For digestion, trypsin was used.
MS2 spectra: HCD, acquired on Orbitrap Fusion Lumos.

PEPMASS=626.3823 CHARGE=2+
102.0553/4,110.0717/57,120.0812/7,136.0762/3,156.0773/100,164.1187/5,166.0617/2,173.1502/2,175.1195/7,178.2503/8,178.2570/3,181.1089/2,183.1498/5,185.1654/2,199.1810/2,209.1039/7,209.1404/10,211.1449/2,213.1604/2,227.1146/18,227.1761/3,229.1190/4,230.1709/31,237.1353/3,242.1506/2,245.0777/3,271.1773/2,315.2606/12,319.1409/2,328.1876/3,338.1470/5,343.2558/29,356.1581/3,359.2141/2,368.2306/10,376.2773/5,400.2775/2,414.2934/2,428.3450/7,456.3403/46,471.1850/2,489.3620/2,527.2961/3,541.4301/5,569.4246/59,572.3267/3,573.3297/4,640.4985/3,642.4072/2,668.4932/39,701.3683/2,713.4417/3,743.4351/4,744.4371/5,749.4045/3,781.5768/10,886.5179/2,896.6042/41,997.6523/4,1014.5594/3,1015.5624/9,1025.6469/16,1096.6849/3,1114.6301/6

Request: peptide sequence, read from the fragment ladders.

Neutral mass 1250.750 Da (precursor m/z 626.3823, 2+).

y ions read from the C-terminal end; the starting point is water plus a proton (19.018):
y1 156.0773: +137.0595 = H
y2 227.1146: +71.0373 = A
y3 356.1581: +129.0435 = E
y4 471.1850: +115.0269 = D
Last y -> MH+ (whole peptide): 780.57 = unidentified residues

b ions: N-terminus first, starting mass one proton (1.007):
b1 343.2558: +342.2485 = L/I with the terminal +229.16
b2 456.3403: +113.0845 = L/I
b3 569.4246: +113.0843 = L/I
b4 668.4932: +99.0686 = V
b5 781.5768: +113.0836 = L/I
b6 896.6042: +115.0274 = D
b7 1025.6469: +129.0427 = E
b8 1096.6849: +71.0380 = A
Remaining mass between the last b ion and MH+ - H2O: 137.06 = H

The peptide [+229.1629]-LLIVLDEAH is the match, with a theoretical mass of 1250.744 Da. Telling L from I takes more than these masses.

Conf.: 0.99
Annotation: 102.0553 (Imm-E) | 110.0717 (Imm-H) | 156.0773 (y1) | 185.1654 (IV-CO internal) | 199.1810 (LI-CO internal) | 209.1039 (y2-H2O) | 213.1604 (IV internal) | 227.1146 (y2) | 227.1761 (LI internal) | 229.1190 (LD internal) | 230.1709 (cleaved tag) | 245.0777 (DE internal) | 315.2606 (a1) | 328.1876 (VLD internal) | 338.1470 (y3-H2O) | 343.2558 (b1) | 356.1581 (y3) | 428.3450 (a2) | 456.3403 (b2) | 471.1850 (y4) | 541.4301 (a3) | 569.4246 (b3) | 640.4985 (a4) | 668.4932 (b4) | 781.5768 (b5) | 896.6042 (b6) | 997.6523 (a7) | 1025.6469 (b7) | 1096.6849 (b8)